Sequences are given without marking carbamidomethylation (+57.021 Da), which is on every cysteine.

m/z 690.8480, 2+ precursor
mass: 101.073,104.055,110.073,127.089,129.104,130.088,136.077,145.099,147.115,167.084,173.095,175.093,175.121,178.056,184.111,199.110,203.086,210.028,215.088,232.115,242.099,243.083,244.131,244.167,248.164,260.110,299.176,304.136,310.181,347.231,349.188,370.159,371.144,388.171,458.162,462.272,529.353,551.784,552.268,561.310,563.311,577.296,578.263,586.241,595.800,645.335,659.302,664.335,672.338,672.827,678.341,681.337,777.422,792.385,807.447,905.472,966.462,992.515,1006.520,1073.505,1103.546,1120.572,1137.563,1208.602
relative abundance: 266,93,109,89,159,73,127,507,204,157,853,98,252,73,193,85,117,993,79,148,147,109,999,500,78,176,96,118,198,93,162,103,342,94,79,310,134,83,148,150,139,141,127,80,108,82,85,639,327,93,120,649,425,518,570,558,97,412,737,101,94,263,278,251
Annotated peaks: [(104.055, "imm. M"), (129.104, "y1-H2O"), (130.088, "y1-NH3"), (145.099, "a2"), (147.115, "y1"), (173.095, "b2"), (244.131, "b3"), (304.136, "internal-AMT"), (347.231, "y3"), (563.311, "y5"), (595.800, "y11-H2O^2+"), (678.341, "y6"), (792.385, "y7"), (905.472, "y8"), (1006.520, "y9"), (1137.563, "y10"), (1208.602, "y11")]
Possible sequences:
1. TAAMTINDTDTVK	99%
PTMs: none; Theoretical neutral mass: 1379.6602 Da; Matched intensity: 37%; Backbone bonds with an ion: 9 of 12; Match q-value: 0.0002; Precursor neutral mass: 1379.681 Da
Further peaks fit a co-eluting peptide: QMQSQISDLSSR [z=2] - y1 175.121, b2 260.110, y3 349.188, b3 388.171, y4 462.272, y6 664.335, y7 777.422, y9 992.515, y10 1120.572

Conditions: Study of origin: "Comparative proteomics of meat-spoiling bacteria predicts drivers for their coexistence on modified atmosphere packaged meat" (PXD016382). Sample conditions: material: bacterial cells; medium: meat simulation medium; time: exponential growth phase. The protease used was trypsin. Spectra were acquired by HCD fragmentation; the instrument was Q Exactive HF-X.